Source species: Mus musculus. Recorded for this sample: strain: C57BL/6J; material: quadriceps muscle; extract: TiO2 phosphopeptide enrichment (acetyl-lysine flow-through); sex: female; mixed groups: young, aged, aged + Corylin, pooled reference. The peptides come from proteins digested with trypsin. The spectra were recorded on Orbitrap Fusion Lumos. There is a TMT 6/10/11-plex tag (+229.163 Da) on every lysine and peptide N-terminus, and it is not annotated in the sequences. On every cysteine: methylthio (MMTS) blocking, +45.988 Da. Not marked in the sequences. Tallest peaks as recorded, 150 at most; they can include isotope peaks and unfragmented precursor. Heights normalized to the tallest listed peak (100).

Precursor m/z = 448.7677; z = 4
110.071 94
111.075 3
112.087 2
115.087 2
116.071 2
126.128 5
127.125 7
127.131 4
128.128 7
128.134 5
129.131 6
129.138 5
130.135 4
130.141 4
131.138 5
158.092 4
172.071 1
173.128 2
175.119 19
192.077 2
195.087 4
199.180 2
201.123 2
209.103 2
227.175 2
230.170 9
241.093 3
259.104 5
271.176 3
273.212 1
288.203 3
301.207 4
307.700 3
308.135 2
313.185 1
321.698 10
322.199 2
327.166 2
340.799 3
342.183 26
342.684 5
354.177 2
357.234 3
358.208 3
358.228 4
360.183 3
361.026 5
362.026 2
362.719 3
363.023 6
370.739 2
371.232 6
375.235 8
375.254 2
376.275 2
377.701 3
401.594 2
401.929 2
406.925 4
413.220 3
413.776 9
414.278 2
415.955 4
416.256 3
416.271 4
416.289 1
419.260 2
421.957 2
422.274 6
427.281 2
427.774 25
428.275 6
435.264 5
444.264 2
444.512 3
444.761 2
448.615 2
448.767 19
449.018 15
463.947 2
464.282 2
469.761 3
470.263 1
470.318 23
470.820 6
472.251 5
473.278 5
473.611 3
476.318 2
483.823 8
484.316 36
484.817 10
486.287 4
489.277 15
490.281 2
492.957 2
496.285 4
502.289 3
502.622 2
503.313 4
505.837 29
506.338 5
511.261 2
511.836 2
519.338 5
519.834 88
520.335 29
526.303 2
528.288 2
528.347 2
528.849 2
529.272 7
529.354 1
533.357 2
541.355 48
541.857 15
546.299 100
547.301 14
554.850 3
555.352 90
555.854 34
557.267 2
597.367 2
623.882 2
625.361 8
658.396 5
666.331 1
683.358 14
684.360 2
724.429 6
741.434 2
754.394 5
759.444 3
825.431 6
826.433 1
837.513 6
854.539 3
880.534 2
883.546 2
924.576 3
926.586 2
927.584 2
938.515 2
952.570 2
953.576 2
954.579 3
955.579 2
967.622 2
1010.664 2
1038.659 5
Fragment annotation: 175.119 (y(1)), 288.203 (y(2)), 375.235 (y(3)), 489.277 (y(4)), 546.299 (y(5)), 683.358 (y(6)), 342.183 (y(6)^2), 754.394 (y(7)), 377.701 (y(7)^2), 825.431 (y(8)), 413.220 (y(8)^2), 938.515 (y(9)), 469.761 (y(9)^2), 526.303 (y(10)^2), 301.207 (b(1)), 358.228 (b(2)), 486.287 (b(3)), 321.698 (b(4)^2), 371.232 (b(5)^2), 854.539 (b(6)), 427.774 (b(6)^2), 967.622 (b(7)), 484.316 (b(7)^2), 1038.659 (b(8)), 519.834 (b(8)^2), 555.352 (b(9)^2), 623.882 (b(10)^2), 416.256 (b(10)^3), 435.264 (b(11)^3), 473.278 (b(12)^3), 502.289 (b(13)^3), 158.092 (y(1)-NH3), 271.176 (y(2)-NH3), 358.208 (y(3)-NH3), 472.251 (y(4)-NH3), 528.288 (y(5)-H2O), 529.272 (y(5)-NH3), 666.331 (y(6)-NH3), 625.361 (b(4)-NH3), 313.185 (b(4)-NH3^2), 724.429 (b(5)-NH3), 362.719 (b(5)-NH3^2), 837.513 (b(6)-NH3), 419.260 (b(6)-NH3^2), 273.212 (a(1)), 1010.664 (a(8)), 444.264 (precursor-H2O^4), 444.512 (precursor-NH3^4), 448.767 (precursor^4), 172.071 (internal GN), 173.128 (internal SL-CO), 195.087 (internal HG), 199.180 (internal LI-CO), 201.123 (internal SL), 209.103 (internal AH), 227.175 (internal LI), 241.093 (internal GNS-H2O), 259.104 (internal GNS), 110.071 (imm(H)), 112.087 (imm(R-NH3)), 230.170 (cleaved tag), 126.128 (reporter), 127.125 (reporter), 127.131 (reporter), 128.128 (reporter), 128.134 (reporter), 129.131 (reporter), 129.138 (reporter), 130.135 (reporter), 130.141 (reporter), 131.138 (reporter), 111.075 (imm(H)+i), 322.199 (b(4)^2+i), 342.684 (y(6)^2+i), 428.275 (b(6)^2+i), 444.761 (precursor-NH3^4+i), 449.018 (precursor^4+i), 470.263 (y(9)^2+i), 473.611 (b(12)^3+i), 484.817 (b(7)^2+i), 490.281 (y(4)+i), 502.622 (b(13)^3+i), 520.335 (b(8)^2+i), 547.301 (y(5)+i), 555.854 (b(9)^2+i), 684.360 (y(6)+i), 826.433 (y(8)+i)
Match: AGQRVLIAAHGNSLR [secure, 99%]
Monoisotopic mass: 1791.0430 Da; Precursor error: -0.7 ppm; Explained intensity: 76%; Backbone bonds with an ion: 14 of 14; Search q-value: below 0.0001; Protein's organism: Mus musculus; Order not fixed by the main ion series: none